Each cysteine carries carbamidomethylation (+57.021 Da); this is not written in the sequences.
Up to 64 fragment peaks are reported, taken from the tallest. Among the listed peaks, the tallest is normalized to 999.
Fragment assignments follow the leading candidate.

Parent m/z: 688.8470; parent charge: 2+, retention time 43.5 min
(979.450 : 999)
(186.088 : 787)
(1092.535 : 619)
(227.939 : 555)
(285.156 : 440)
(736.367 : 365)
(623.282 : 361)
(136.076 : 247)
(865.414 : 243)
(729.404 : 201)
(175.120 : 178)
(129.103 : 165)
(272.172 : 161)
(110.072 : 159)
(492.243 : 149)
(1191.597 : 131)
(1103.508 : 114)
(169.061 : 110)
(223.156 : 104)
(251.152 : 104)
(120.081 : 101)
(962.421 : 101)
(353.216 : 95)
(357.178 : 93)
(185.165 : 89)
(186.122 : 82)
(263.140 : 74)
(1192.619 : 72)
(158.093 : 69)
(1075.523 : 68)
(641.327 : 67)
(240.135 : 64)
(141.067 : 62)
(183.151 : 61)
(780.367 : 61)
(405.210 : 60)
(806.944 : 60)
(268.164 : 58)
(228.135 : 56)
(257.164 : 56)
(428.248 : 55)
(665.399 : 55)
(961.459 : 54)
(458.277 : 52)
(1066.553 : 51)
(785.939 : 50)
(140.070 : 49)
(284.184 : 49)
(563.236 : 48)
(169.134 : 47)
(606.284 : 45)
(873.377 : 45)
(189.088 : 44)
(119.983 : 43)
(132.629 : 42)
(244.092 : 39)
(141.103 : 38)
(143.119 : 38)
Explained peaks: 175.12 (y1), 405.21 (y3), 492.24 (y4), 623.28 (y5), 736.37 (y6), 865.41 (y7), 979.45 (y8), 1092.54 (y9), 1191.60 (y10), 186.09 (b2), 285.16 (b3), 641.33 (b6), 962.42 (y8-NH3), 169.06 (b2-NH3), 158.09 (a2), 257.16 (a3), 189.09 (int. ST), 228.14 (int. IN), 244.09 (int. NE), 357.18 (int. INE)
Suggested sequence: ANVINEIMSTER
ID confidence: high
Monoisotopic mass: 1375.6766 Da
Precursor error: +2.1 ppm
Stretches of unproven order: A1-N2, T10-E11

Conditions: Species listed for the study: Mus musculus and Heterocephalus glaber. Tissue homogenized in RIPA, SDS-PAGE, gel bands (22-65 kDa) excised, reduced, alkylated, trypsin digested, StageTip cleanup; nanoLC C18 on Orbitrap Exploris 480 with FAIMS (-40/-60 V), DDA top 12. Recorded for this sample: extract: in-gel tryptic digest. Proteolysis: trypsin. The peptide ions were fragmented by HCD; the mass spectrometer was Orbitrap Exploris 480.